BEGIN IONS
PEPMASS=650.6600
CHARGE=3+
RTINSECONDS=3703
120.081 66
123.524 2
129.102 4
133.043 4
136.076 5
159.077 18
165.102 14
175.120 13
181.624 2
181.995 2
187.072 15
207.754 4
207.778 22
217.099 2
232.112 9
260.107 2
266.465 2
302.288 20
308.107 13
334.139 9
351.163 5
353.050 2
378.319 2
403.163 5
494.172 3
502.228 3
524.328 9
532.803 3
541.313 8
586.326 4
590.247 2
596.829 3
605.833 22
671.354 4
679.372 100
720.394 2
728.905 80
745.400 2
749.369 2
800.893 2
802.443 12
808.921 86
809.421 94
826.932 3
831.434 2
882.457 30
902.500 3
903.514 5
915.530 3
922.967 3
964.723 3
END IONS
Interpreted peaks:
175.12: y1 +R
541.31: y9 2+
605.83: y10 2+ +E
679.37: y11 2+ +F
728.91: y12 2+ +V
808.92: y13 2+ +C[+57.0215]
882.46: y14 2+ +F
187.07: b2 +DA
334.14: b3 +F
494.17: b4 +C[+57.0215]
524.33: y4-NH3
532.80: y9-NH3 2+
596.83: y10-H2O 2+
720.39: y12-NH3 2+
159.08: a2
232.11: internal C[+57.0215]V-CO
260.11: internal C[+57.0215]V
308.11: internal FC[+57.0215]
120.08: immonium F
133.04: immonium C(cam)
809.42: y13 2+ M+1
Proposed peptides:
#1 DAFC[+57.0215]VFEQNQGLPLRR	0.90
Modifications: carbamidomethylation on C4; Chemical formula: C85H132N26O25S; Calculated monoisotopic mass: 1948.9578 Da; Precursor error: +0.2 ppm; Matched intensity: 80%; Backbone bonds with an ion: 7 of 15; From protein: Amine oxidase [copper-containing] 3 (AOC3, Q16853); Residues whose order the peaks leave open: D1-A2, Q8-R15

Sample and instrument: In terms of species, the sample is from Homo sapiens. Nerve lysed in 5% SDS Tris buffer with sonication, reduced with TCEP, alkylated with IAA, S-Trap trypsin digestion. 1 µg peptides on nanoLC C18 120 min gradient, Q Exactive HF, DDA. The peptides come from proteins digested with trypsin. How were the spectra acquired? On Q Exactive HF, using HCD.